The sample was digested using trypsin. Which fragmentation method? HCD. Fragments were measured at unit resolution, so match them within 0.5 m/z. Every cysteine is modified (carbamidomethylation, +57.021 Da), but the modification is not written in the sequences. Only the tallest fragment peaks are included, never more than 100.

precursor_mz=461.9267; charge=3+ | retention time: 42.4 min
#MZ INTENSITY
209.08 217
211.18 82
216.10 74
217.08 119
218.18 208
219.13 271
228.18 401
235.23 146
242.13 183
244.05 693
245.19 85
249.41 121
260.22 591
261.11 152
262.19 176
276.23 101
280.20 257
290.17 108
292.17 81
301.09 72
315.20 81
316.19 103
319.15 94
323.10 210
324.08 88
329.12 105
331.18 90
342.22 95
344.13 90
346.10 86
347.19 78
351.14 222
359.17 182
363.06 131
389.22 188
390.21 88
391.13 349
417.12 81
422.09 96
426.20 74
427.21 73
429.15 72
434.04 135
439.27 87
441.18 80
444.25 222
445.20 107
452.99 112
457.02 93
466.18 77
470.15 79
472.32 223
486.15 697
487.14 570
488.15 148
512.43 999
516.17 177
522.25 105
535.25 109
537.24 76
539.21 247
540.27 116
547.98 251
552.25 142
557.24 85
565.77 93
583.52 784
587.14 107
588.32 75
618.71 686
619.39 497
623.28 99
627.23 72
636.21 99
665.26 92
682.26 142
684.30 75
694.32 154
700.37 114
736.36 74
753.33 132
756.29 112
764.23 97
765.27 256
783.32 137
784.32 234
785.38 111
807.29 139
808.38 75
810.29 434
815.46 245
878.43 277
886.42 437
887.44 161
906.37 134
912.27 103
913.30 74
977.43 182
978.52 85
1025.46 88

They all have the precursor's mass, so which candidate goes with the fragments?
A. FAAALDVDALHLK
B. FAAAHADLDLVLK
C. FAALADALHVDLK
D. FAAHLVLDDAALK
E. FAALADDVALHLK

Answer: B, FAAAHADLDLVLK. Ion matches (b and y): 8 for A, 22 for B, 8 for C, 12 for D and 7 for E.

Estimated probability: 99%
Annotation:
- 260.22: y2 +LK
- 359.17: y3 +V
- 472.32: y4 +L
- 700.37: y6 +LD
- 815.46: y7 +D
- 886.42: y8 +A
- 512.43: y9 2+ +H
- 547.98: y10 2+ +A
- 583.52: y11 2+ +A
- 618.71: y12 2+ +A
- 219.13: b2 +FA
- 290.17: b3 +A
- 684.30: b7
- 1025.46: b10 +LDL
- 242.13: y2-H2O
- 470.15: a5
- 887.44: y8 iso1